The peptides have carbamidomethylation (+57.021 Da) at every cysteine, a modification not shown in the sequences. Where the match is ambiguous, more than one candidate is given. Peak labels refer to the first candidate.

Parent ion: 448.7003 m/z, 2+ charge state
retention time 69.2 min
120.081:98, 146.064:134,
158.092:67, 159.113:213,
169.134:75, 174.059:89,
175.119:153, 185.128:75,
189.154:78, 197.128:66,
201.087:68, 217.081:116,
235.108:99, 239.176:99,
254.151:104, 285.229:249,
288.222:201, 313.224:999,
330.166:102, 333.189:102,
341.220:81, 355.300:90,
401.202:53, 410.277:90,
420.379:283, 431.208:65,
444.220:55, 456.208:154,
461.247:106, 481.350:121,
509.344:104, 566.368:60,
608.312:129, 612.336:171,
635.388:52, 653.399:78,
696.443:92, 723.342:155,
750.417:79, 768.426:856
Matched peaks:
y1 +R: 175.119
y3 +SA: 333.189
y4 +Q: 461.247
y5 +F: 608.312
y6 +D: 723.342
b1 +[Acetyl]-M: 174.059
y1-NH3: 158.092
y4-NH3: 444.220
a1: 146.064
immonium F: 120.081
Peptide: [Acetyl]-MDFQSAR [near certain, 99%]
Chemical formula: C37H57N11O13S; Precursor mass error: +0.3 ppm; Share of listed intensity explained: 18%; Backbone bonds with an ion: 5 of 6; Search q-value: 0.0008; Protein: RIKEN cDNA 2700097O09 gene (2700097O09Rik, Q6PGK3); Residues: 1-7; Precursor neutral mass: 895.386 Da

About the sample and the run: organism=Mus musculus. RIPA lysates, acetone precipitation, reduction/alkylation, light/heavy formaldehyde dimethylation, 1:1 mixing, trypsin digestion, polyglycerol-aldehyde negative selection of N-terminal peptides (TAILS), SDB-RPS desalting, fractionation, LC-MS/MS on LTQ-Orbitrap. Sample conditions: strain: C57BL/6; material: primary cortical neurons (embryonic, 7 days in vitro); medium: neurobasal medium with B27; extract: N-terminal peptide enrichment (TAILS); fraction: fraction 1. Proteolysis: trypsin. Precursors were fragmented using HCD; instrument: LTQ Orbitrap.